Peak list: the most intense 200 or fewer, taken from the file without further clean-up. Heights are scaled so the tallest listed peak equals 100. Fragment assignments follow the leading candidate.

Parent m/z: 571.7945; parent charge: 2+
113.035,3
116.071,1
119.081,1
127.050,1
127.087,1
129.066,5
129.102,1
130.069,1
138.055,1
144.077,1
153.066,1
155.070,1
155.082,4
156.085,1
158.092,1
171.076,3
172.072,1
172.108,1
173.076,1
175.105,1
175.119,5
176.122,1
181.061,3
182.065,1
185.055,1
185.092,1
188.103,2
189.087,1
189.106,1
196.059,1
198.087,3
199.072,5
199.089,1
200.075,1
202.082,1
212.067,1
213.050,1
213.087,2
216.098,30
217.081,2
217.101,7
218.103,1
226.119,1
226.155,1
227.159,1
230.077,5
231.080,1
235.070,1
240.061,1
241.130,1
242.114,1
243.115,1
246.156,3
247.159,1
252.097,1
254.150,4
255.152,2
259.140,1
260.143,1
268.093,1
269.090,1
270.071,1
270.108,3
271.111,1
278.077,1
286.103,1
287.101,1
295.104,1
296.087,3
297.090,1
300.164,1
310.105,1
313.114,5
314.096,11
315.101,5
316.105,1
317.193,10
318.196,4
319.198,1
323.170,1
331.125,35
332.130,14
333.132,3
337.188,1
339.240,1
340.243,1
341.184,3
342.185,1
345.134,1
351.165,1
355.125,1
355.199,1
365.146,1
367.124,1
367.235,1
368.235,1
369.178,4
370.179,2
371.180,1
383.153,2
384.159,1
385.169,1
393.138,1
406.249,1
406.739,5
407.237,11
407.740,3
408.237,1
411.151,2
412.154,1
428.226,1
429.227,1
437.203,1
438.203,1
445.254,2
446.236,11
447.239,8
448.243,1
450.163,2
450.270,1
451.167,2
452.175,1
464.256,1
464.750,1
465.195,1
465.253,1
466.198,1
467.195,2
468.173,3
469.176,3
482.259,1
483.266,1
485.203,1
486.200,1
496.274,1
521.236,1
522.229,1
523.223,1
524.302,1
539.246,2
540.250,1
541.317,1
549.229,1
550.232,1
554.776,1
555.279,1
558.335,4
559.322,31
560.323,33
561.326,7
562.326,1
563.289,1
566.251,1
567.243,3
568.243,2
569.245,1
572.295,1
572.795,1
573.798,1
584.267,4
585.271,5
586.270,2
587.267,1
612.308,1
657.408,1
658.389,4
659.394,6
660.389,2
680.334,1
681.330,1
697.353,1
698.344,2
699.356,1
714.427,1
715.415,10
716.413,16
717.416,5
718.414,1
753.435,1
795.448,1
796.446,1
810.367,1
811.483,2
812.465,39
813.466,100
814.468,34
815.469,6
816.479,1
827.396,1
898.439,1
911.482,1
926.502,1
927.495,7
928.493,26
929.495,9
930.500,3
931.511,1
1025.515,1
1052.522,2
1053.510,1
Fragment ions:
y1 +R 175.119
y2 +A 246.156
y3 +A 317.193
y4 +Q(deam) 446.236
y5 +L 559.322
y6 +V 658.389
y7 +G 715.415
y8 +P 812.465
y8^2 406.739
y9 +D 927.495
b2 +TN 216.098
b3 +D 331.125
b5 +PG 485.203
b6 +V 584.267
b7 +L 697.353
y1-NH3 158.092
y3-NH3 300.164
y4-H2O 428.226
b2-H2O 198.087
b2-NH3 199.072
b3-H2O 313.114
b3-NH3 314.096
b4-NH3 411.151
b5-NH3 468.173
b6-NH3 567.243
a2 188.103
int PG-CO 127.087
int PG 155.082
int DP-CO 185.092
int ND-CO 202.082
int DP 213.087
int ND 230.077
int PGV 254.150
int DPG 270.108
int PGVL 367.235
int DPGV 369.178
int PGVLQ(deam) 496.274
int PG iso1 156.085
y1 iso1 176.122
a2 iso1 189.106
b2-H2O iso1 199.089
b2-NH3 iso1 200.075
b2 iso1 217.101
b2 iso2 218.103
int ND iso1 231.080
y2 iso1 247.159
int PGV iso1 255.152
int DPG iso1 271.111
b3-NH3 iso1 315.101
b3-NH3 iso2 316.105
y3 iso1 318.196
y3 iso2 319.198
b3 iso1 332.130
b3 iso2 333.132
int DPGV iso1 370.179
int DPGV iso2 371.180
Peptide: TNDPGVLQ(deam)AAR [secure, 99%]
Mods: deamidation on Q8 | Monoisotopic mass: 1141.5728 Da | Intensity explained: 44% | Backbone bonds with an ion: 9 of 10 | Protein match: Cystatin-F (CST7, O76096) | Location: 44-54

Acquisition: Species sampled: Homo sapiens. Digestion was done with trypsin. The spectra were recorded with HCD fragmentation.